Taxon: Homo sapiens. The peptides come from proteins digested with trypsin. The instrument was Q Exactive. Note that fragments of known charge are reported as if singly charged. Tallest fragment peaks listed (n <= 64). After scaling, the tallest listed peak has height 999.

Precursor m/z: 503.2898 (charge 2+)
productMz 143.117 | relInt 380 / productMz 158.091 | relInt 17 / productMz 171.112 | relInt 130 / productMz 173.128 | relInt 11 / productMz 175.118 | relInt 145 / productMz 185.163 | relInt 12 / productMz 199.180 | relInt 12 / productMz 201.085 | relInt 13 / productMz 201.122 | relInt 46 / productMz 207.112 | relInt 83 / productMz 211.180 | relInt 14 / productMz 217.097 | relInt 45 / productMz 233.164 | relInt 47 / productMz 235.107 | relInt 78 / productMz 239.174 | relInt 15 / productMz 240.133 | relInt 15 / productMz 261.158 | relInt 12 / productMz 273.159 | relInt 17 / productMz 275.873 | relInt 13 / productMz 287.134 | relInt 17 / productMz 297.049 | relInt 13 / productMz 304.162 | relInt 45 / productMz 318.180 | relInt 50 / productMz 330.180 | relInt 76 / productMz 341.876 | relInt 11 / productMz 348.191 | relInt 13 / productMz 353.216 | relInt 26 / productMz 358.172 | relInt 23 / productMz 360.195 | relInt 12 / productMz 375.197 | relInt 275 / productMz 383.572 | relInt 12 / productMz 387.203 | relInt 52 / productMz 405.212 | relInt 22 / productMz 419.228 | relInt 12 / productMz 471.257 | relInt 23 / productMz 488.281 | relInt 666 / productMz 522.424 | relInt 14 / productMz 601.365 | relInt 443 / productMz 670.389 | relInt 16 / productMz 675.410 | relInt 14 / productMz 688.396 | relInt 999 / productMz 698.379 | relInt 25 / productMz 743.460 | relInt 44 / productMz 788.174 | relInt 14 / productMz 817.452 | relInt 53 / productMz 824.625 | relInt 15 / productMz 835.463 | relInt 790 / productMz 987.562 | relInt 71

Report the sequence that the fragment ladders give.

The precursor at m/z 503.2898, charge 2+, has a neutral mass of 1004.565 Da.

y series from the C-terminal end, starting value H2O + H+ (19.018):
y1 175.118: +156.100 = R
y2 304.162: +129.044 = E
y3 375.197: +71.035 = A
y4 488.281: +113.084 = L/I
y5 601.365: +113.084 = L/I
y6 688.396: +87.031 = S
y7 835.463: +147.067 = F
Last y ion to whole peptide (MH+): 170.11 = a gap (could be A + V, or G + L/I, in either order)

b series from the N-terminal end, starting value H+ (1.007):
b2 171.112: +170.105 = a gap (could be A + V, or G + L/I, in either order)
b3 318.180: +147.068 = F
b4 405.212: +87.032 = S

These steps get as far as <gap 170.105>FSLLAER, leaving the gaps open. L stands for leucine or isoleucine, which have the same mass.

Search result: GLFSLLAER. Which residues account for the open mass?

Gap 170.105 -> GL (170.106)
Its calculated mass is 1004.565 Da, and the precursor gives 1004.565.

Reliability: 0.99
Peaks accounted for: 688.396 y6; 835.463 y7; 488.281 y4; 601.365 y5; 143.117 a2; 375.197 y3; 175.118 y1; 171.112 b2; 207.112 int. FS-CO; 235.107 int. FS; 330.180 int. LFS-H2O; 817.452 y7-H2O; 387.203 b4-H2O; 318.180 b3; 233.164 int. LF-CO; 201.122 int. SL; 217.097 int. FS-H2O; 304.162 y2; 358.172 y3-NH3; 471.257 y4-NH3; 405.212 b4; 287.134 y2-NH3; 158.091 y1-NH3; 670.389 y6-H2O; 201.085 int. AE; 348.191 int. LFS; 261.158 int. LF; 173.128 int. SL-CO